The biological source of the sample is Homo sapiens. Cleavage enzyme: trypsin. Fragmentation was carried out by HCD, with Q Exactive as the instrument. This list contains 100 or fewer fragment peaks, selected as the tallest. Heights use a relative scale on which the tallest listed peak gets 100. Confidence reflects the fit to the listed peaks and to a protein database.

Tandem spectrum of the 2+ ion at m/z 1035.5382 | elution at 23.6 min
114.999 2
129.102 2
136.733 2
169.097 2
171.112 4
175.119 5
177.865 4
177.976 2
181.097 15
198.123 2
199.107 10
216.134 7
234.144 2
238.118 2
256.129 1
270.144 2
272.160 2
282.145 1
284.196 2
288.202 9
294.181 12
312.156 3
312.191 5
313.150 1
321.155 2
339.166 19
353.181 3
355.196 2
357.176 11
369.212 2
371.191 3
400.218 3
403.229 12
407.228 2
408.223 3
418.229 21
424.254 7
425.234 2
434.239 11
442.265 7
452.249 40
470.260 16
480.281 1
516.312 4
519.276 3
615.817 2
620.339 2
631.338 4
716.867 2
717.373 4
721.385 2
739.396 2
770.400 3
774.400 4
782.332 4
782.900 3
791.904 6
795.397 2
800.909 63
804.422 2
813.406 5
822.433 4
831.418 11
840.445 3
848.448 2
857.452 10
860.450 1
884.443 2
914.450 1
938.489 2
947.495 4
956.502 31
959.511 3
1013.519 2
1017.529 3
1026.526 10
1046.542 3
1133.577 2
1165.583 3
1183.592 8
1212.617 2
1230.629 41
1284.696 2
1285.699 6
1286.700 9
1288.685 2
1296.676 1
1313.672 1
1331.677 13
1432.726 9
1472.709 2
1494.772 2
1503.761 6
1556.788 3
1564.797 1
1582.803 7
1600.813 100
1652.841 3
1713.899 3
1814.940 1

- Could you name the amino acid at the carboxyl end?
  Lysine, K.

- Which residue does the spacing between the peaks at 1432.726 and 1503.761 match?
  The step is 71.035; alanine (A) has residue mass 71.037 and matches it.

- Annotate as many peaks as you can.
  1600.81,y17
800.91,y17 2+
1230.63,y13
452.25,b5-H2O
956.50,y20 2+
418.23,y4
339.17,b4-H2O
470.26,b5
181.10,int. TP-H2O
1331.68,y14
294.18,int. PTL-H2O
831.42,y9
357.18,b4
199.11,int. TP
1026.53,precursor-H2O 2+
857.45,y18 2+
1432.73,y15
216.13,y2-H2O
442.27,a5
1582.80,y17-H2O
1503.76,y16
791.90,y17-H2O 2+
312.19,int. PTL
813.41,y9-H2O
717.37,y7
822.43,b9-H2O
774.40,y8
947.50,y20-H2O 2+
171.11,int. TP-CO
959.51,y10
371.19,int. PATT
400.22,y4-H2O
840.45,b9
519.28,y5
1652.84,b18
1713.90,y18
1046.54,y11
238.12,b3-H2O
721.39,b8-H2O
1212.62,y13-H2O
615.82,y13 2+
1133.58,y12
270.14,int. PAT
234.14,y2
129.10,y1-H2O
716.87,y15 2+
739.40,b8
848.45,y18-H2O 2+
169.10,int. PA
1313.67,y14-H2O
313.15,int. GGPT
256.13,b3
1814.94,y19
480.28,int. PTLPA
1296.68,b14

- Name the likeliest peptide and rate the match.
  GTPTLPATTPSSKGGPTTPSSK 0.99

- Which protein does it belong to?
  Nascent polypeptide-associated complex subunit alpha, muscle-specific form (NACA, E9PAV3), residues 1345 to 1366.